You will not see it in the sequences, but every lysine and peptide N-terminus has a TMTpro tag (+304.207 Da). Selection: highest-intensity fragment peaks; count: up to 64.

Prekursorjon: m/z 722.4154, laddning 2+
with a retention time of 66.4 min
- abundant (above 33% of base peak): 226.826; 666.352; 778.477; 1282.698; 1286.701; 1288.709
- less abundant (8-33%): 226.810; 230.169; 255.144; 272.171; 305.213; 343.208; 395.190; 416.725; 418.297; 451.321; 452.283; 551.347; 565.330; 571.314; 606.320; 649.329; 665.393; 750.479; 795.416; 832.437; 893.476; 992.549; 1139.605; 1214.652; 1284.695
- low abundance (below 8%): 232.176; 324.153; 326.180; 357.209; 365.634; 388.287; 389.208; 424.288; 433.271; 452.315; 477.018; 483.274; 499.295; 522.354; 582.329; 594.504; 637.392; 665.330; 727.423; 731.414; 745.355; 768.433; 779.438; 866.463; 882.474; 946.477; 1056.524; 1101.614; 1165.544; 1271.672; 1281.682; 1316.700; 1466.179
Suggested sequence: FVNLPPEAPR
Confidence: 99%
Mods: only the fixed ones; Formula: C61[13C]7H107N15[15N]2O17; Calculated monoisotopic mass: 1442.8206 Da; Matched intensity: 36%; Bonds covered: 6 of 9; Measured neutral mass: 1442.816 Da
Matched peaks:
mz,ion
255.144,y2-NH3+
272.171,y2+
305.213,tag ion
324.153,int. PPE
326.180,y3-NH3+
343.208,y3+
395.190,int. PPEA
424.288,a1+
452.283,b1+
551.347,b2+
637.392,a3+
649.329,y6-NH3+
665.393,b3+
666.352,y6+
750.479,a4+
778.477,b4+
779.438,y7+
893.476,y8+
992.549,y9+
1101.614,b7+

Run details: Proteins were digested with trypsin. Spectra were acquired on Orbitrap Fusion Lumos.